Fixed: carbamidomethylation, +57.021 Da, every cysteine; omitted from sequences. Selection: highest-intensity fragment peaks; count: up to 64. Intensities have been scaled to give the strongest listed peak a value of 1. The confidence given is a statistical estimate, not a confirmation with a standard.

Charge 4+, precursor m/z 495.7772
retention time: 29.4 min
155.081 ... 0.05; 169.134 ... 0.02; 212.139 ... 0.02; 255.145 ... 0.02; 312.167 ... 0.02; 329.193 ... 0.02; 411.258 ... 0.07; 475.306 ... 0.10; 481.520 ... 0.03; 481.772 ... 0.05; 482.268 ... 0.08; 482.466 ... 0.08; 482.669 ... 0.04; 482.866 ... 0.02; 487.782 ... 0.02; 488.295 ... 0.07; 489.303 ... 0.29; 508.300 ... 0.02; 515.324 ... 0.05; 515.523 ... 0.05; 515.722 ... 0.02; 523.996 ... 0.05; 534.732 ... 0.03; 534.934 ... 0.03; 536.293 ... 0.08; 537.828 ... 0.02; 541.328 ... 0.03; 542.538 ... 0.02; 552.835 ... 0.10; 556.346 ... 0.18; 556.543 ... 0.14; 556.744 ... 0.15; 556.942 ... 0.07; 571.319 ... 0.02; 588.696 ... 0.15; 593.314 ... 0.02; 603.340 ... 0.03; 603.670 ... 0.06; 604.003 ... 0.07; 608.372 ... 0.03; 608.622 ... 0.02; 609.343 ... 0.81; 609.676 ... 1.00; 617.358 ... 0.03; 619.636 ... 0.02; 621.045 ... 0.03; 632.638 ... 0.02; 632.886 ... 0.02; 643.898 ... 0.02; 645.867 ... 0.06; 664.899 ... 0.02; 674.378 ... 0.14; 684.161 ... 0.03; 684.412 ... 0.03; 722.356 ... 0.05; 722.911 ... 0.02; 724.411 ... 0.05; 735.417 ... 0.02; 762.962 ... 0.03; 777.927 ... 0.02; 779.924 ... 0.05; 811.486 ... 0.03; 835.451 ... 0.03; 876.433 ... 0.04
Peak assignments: 329.193 y3 | 724.411 y8 | 552.835 y11^2 | 617.358 y12^2 | 645.867 y13^2 | 674.378 y14^2 | 722.911 y15^2 | 482.268 y15^3 | 779.924 y17^2 | 609.343 y19^3 | 481.520 y20^4 | 155.081 b2 | 536.293 b6 | 876.433 b10 | 255.145 y2-NH3 | 312.167 y3-NH3 | 487.782 y10-NH3^2 | 508.300 a6 | 481.772 y20^4 isotope | 609.676 y19^3 isotope
Candidate peptides: {"GPPR[Methyl]GGPGGELPR[Methyl]GPAGLGPR": 0.40}

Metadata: organism=Homo sapiens. The protease used was trypsin. Fragmentation = HCD.